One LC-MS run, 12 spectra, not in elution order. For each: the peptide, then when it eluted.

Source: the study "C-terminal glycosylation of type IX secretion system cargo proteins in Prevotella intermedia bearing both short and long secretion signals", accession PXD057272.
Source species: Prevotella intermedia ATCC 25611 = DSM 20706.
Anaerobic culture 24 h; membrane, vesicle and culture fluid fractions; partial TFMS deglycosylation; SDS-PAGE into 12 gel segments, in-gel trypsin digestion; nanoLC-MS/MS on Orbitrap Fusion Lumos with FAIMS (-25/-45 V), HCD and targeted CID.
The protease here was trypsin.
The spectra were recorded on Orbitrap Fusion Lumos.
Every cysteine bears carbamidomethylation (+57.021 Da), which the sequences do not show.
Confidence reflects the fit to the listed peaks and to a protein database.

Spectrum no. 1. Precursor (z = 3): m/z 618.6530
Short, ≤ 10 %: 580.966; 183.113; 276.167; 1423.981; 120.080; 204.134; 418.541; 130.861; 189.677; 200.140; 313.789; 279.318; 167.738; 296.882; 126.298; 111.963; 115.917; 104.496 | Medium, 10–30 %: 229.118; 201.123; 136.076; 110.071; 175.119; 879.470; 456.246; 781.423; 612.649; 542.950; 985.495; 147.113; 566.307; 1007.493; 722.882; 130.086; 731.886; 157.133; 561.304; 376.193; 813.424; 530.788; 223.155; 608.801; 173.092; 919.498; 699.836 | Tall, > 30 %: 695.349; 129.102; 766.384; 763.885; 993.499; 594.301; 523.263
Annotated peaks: y1 +R (175.119), y3 +SN (376.193), y4 +F (523.263), y5 +A (594.301), y6 +T (695.349), y7 +A (766.384), y8 +L (879.470), y12 2+ (699.836), y13 2+ +K (763.885), y14 2+ +V (813.424), b2 +LD (229.118), y13-CH4SO 2+ (731.886), y14-CH4SO 2+ (781.423), a2 (201.123), precursor-H2O 3+ (612.649), int(AT) (173.092), imm F (120.080)
Sequence: LDVKDKEM[+15.9949]LATAFSNR (0.99)
tR = 30.8 min

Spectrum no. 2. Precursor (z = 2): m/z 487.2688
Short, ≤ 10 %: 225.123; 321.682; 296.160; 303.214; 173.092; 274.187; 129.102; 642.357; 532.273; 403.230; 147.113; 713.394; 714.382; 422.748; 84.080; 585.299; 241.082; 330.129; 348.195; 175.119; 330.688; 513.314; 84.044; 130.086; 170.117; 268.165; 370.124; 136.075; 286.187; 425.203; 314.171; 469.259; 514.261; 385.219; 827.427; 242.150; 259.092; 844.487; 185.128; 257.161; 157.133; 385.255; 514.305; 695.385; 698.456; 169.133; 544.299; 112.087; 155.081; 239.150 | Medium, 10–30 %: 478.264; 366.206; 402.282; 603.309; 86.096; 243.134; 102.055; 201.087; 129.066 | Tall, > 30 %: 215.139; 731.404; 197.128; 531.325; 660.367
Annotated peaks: y1 +K (147.113), y2 +R (303.214), y3 +V (402.282), y4 +E (531.325), y5 +E (660.367), y5 2+ (330.688), y6 +A (731.404), y6 2+ (366.206), y7 +I (844.487), y7 2+ (422.748), b2 +EI (243.134), b3 +A (314.171), b7 (827.427), y1-H2O (129.102), y1-NH3 (130.086), y2-NH3 (286.187), y3-NH3 (385.255), y4-H2O (513.314), y4-H2O 2+ (257.161), y5-H2O (642.357), y5-H2O 2+ (321.682), y6-H2O (713.394), y6-NH3 (714.382), b2-H2O (225.123), b3-H2O (296.160), b4-H2O (425.203), a1 (102.055), a2 (215.139), precursor-H2O 2+ (478.264), int(IA-CO) (157.133), int(AE-CO) (173.092), int(IA) (185.128), int(AE) (201.087), int(EE-H2O) (241.082), int(EE) (259.092), int(AEE) (330.129), int(EVR) (385.219), int(EEVR) (514.261), imm E-H2O (84.044), imm K-NH3 (84.080), imm L/I (86.096), imm R-NH3 (112.087)
Sequence: EIAEEVRK (0.99)
tR = 20.3 min

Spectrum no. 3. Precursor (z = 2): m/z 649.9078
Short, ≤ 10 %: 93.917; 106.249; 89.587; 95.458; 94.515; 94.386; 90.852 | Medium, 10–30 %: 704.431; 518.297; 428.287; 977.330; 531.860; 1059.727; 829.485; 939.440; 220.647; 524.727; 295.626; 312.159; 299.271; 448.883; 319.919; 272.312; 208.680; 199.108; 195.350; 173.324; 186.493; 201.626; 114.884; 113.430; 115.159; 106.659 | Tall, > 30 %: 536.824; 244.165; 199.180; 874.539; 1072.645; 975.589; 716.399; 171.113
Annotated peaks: y2 +PK (244.165), y4 +AL (428.287), y6 +YI (704.431), y8 +GL (874.539), y9 +T (975.589), y10 +P (1072.645), y10 2+ (536.824), a2 (199.180), int(GL) (171.113), int(PT) (199.108)
Sequence: LIPTGLYIALPK (0.99)
tR = 48.9 min

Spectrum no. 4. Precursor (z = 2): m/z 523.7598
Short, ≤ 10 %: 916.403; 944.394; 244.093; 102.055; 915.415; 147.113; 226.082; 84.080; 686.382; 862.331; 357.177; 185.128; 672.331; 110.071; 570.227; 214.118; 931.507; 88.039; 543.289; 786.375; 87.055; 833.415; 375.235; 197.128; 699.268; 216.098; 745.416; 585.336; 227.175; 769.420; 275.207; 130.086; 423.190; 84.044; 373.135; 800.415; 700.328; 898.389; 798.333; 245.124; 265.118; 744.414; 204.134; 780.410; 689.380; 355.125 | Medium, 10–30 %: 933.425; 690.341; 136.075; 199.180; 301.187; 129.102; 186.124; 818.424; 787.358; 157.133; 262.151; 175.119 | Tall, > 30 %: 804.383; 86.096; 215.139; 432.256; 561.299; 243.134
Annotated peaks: y1 +R (175.119), y2 +S (262.151), y3 +L (375.235), y4 +G (432.256), y5 +E (561.299), y6 +E (690.341), y7 +N (804.383), y8 +E (933.425), b2 +LE (243.134), b3 +N (357.177), y2-NH3 (245.124), y5-H2O (543.289), y6-H2O (672.331), y7-H2O (786.375), y7-NH3 (787.358), y8-H2O (915.415), y8-NH3 (916.403), a2 (215.139), int(EN-CO) (216.098), int(EN-H2O) (226.082), int(EN) (244.093), int(ENE-H2O) (355.125), int(ENE) (373.135), imm E-H2O (84.044), imm L/I (86.096), imm N (87.055), imm E (102.055)
Sequence: LENEEGLSR (0.99)
Probable second peptide in the scan: NVM[+15.9949]TGGGLPGK/2 at m/z 523.77, with y1 (147.113), y2 (204.134), b2 (214.118), y3 (301.187), y7 (585.336), y8 (686.382), y9 (833.415)
tR = 22.7 min

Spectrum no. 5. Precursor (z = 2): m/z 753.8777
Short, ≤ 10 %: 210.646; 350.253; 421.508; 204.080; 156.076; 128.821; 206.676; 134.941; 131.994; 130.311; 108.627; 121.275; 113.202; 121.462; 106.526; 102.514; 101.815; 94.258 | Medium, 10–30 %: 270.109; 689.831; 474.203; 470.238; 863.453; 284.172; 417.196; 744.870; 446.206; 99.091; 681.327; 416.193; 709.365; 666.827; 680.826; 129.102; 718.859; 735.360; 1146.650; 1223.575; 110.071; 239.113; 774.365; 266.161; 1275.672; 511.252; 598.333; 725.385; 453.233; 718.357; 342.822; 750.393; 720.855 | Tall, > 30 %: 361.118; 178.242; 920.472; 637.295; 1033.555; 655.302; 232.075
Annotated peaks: y2 +HK (284.172), y4 +GE (470.238), y5 +K (598.333), y7 +HQ (863.453), y8 +G (920.472), y9 +L (1033.555), y10 +I (1146.650), y11 +E (1275.672), y12 2+ +C (718.357), b2 +AC (232.075), b3 +E (361.118), b4 +I (474.203), b11 (1223.575), b12 2+ +H (680.826), y1-H2O (129.102), y2-H2O (266.161), y6-NH3 (709.365), a2 (204.080), a4 (446.206), precursor-H2O 2+ (744.870), imm H (110.071), b12 2+ isotope (681.327), y12 2+ isotope (718.859)
Sequence: ACEILGHQKGEHK (0.99)
tR = 18.1 min

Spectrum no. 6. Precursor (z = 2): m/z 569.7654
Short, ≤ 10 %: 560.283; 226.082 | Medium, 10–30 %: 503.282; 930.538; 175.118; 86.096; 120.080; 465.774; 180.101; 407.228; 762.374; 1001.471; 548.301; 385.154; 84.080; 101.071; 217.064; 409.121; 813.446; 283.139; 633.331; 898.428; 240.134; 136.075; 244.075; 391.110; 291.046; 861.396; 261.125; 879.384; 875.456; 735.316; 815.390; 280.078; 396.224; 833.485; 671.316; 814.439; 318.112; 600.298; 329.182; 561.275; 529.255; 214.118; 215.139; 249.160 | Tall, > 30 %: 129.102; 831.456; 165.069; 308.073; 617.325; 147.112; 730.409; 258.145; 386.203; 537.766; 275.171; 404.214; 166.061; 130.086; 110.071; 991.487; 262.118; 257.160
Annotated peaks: y1 +K (147.112), y2 +Q (275.171), y3 +E (404.214), y4 +V (503.282), y5 +N (617.325), y6 +L (730.409), y7 +T (831.456), y8 +C (991.487), b2 +M[+15.9949]C (308.073), b3 +T (409.121), b6 +LNV (735.316), y1-H2O (129.102), y1-NH3 (130.086), y2-H2O (257.160), y2-NH3 (258.145), y3-H2O (386.203), y5-NH3 (600.298), y7-H2O (813.446), y7-H2O 2+ (407.228), b2-CH4SO (244.075), b3-H2O (391.110), b6-CH4SO (671.316), a2 (280.078), precursor-CH4SO 2+ (537.766), int(NV) (214.118), int(TL) (215.139), int(TLN) (329.182), imm K-NH3 (84.080), imm L/I (86.096), imm Q (101.071)
Sequence: M[+15.9949]CTLNVEQK (0.99)
tR = 23.2 min

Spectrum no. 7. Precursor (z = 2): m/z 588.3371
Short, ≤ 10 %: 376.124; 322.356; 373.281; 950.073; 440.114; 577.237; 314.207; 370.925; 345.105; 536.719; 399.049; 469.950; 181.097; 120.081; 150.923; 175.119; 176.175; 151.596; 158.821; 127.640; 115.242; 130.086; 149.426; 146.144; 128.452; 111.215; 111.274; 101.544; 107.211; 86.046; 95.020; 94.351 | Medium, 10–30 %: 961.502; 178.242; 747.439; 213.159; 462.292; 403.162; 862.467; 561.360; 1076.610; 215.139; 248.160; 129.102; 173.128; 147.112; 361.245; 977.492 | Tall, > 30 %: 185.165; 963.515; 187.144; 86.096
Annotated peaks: y1 +K (147.112), y2 +T (248.160), y3 +I (361.245), y4 +T (462.292), y5 +V (561.360), y6 +W (747.439), y7 +D (862.467), y8 +T (963.515), b2 +VI (213.159), b3 +T (314.207), y1-H2O (129.102), y1-NH3 (130.086), a2 (185.165), int(IT-CO) (187.144), int(IT) (215.139), int(TDW) (403.162), imm L/I (86.096)
Sequence: VITDWVTITK (0.99)
tR = 42.6 min

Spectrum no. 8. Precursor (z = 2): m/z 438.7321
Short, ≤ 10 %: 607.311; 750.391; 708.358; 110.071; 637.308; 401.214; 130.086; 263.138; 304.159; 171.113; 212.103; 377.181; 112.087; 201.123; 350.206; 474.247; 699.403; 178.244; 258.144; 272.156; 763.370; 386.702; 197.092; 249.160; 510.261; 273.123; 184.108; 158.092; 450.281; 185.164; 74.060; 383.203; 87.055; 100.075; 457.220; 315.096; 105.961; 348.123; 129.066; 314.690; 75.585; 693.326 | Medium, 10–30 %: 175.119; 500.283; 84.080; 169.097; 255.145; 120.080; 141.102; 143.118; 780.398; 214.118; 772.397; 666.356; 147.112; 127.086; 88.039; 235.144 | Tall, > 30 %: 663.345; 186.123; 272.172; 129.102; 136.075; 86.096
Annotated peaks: y1 +R (175.119), y2 +P (272.172), y3 +E (401.214), y4 +V (500.283), y5 +Y (663.345), b2 +NV (214.118), b3 +Y (377.181), y1-NH3 (158.092), y2-NH3 (255.145), y3-H2O (383.203), b2-NH3 (197.092), a1 (87.055), a2 (186.123), int(VY-CO) (235.144), int(VY) (263.138), imm R-NH3 (112.087), imm Y (136.075)
Sequence: NVYVEPR (0.98)
tR = 23.7 min

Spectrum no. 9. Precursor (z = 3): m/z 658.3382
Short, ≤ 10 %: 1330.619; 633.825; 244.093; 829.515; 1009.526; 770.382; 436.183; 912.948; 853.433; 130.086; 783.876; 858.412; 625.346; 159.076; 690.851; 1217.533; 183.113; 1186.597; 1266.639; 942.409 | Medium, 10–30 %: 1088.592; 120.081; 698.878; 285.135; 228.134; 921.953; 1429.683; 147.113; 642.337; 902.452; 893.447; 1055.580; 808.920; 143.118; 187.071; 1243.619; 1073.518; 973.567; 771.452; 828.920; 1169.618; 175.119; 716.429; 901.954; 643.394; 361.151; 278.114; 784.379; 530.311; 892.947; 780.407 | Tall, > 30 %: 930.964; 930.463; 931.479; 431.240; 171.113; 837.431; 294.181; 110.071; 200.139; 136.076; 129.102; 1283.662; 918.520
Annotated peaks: y1 +K (147.113), y2 +F (294.181), y3 +H (431.240), y4 +V (530.311), y5 +L (643.394), y6 +Q (771.452), y7 +F (918.520), y8 +H (1055.580), y9 +N (1169.618), y10 +N (1283.662), y10 2+ (642.337), y11 2+ +I (698.878), y12 2+ +Y (780.407), y13 2+ +G (808.920), y14 2+ +G (837.431), y15 2+ +E (901.954), y16 2+ +G (930.463), b2 +IG (171.113), b12 (1330.619), y1-H2O (129.102), y1-NH3 (130.086), y10-NH3 (1266.639), y10-NH3 2+ (633.825), y14-NH3 2+ (828.920), y15-H2O 2+ (892.947), y15-NH3 2+ (893.447), y16-NH3 2+ (921.953), a2 (143.118), int(GE-CO) (159.076), int(GE) (187.071), int(GEG) (244.093), int(GGY) (278.114), int(HF) (285.135), imm H (110.071), imm F (120.081), imm Y (136.076), y15 2+ isotope (902.452), y16 2+ isotope (930.964)
Sequence: IGEGGYINNHFQLVHFK (0.99)
Probable second peptide in the scan: NLDGSISVNAVVK/2 at m/z 658.36, with b2 (228.134), y7 (716.429), y8 (829.515), y10 (973.567), y11 (1088.592)
tR = 37.3 min

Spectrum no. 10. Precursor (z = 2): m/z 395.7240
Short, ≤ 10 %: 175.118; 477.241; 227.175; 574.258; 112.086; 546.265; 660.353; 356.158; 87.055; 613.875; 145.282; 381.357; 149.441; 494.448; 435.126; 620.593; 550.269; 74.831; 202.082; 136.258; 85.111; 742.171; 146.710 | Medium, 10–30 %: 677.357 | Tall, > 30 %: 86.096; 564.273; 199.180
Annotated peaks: y1 +R (175.118), y4 +SNT (477.241), y5 +S (564.273), y6 +L (677.357), b2 +LL (227.175), y5-H2O (546.265), a2 (199.180), int(SN) (202.082), imm L/I (86.096), imm N (87.055), imm R-NH3 (112.086)
Sequence: LLSSNTR (0.95)
tR = 20.5 min

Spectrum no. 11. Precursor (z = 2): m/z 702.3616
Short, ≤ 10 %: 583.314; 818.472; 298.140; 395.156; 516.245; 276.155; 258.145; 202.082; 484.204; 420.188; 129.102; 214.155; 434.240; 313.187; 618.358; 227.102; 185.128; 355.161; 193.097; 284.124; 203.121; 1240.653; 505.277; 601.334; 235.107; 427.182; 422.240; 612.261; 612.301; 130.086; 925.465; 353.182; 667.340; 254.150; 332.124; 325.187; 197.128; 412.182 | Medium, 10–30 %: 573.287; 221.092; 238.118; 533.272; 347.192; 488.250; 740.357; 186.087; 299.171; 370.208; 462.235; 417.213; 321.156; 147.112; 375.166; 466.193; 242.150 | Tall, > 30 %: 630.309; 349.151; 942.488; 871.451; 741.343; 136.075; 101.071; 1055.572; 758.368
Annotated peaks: y1 +K (147.112), y2 +E (276.155), y3 +A (347.192), y5 +PE (573.287), y6 +G (630.309), y7 +Q (758.368), y8 +I (871.451), y9 +A (942.488), y10 +L (1055.572), y12 +GQ (1240.653), b2 +YG (221.092), b3 +Q (349.151), b4 +L (462.235), b5 +A (533.272), y1-H2O (129.102), y1-NH3 (130.086), y2-H2O (258.145), y6-H2O (612.301), y7-H2O (740.357), y7-NH3 (741.343), y9-NH3 (925.465), y11-H2O 2+ (583.314), b3-NH3 (332.124), b5-NH3 (516.245), a2 (193.097), a3 (321.156), a4 (434.240), a5 (505.277), int(LA) (185.128), int(GQ) (186.087), int(QL-CO) (214.155), int(PE) (227.102), int(QL) (242.150), int(GPE) (284.124), int(PEA) (298.140), int(GQL) (299.171), int(QLA) (313.187), int(GPEA) (355.161), int(GQLA) (370.208), int(QGPE) (412.182), int(PEAE) (427.182), imm Q (101.071), imm Y (136.075)
Sequence: YGQLAIQGPEAEK (0.99)
tR = 31.4 min

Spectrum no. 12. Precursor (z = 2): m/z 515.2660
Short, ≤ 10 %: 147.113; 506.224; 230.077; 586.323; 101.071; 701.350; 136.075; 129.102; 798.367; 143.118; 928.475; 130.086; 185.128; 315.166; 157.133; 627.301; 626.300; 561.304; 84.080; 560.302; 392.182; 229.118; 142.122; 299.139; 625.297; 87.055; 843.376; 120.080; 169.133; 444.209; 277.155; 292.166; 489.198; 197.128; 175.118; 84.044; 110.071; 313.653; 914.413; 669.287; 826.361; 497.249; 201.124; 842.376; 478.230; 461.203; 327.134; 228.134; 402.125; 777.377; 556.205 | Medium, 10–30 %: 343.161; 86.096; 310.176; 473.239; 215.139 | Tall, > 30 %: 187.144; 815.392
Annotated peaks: y1 +K (147.113), y2 +Y (310.176), y3 +Y (473.239), y4 +I (586.323), y5 +D (701.350), y6 +N (815.392), y7 +L (928.475), b2 +TL (215.139), b4 +ND (444.209), y1-H2O (129.102), y1-NH3 (130.086), y2-H2O (292.166), y6-NH3 (798.367), b2-H2O (197.128), a2 (187.144), int(DI-CO) (201.124), int(LN) (228.134), int(DI) (229.118), int(ND) (230.077), int(IY) (277.155), int(YY-CO) (299.139), int(YY) (327.134), int(LND) (343.161), int(DIY) (392.182), int(NDIY) (506.224), imm K-NH3 (84.080), imm L/I (86.096), imm N (87.055), imm Y (136.075)
Sequence: TLNDIYYK (0.99)
tR = 30.3 min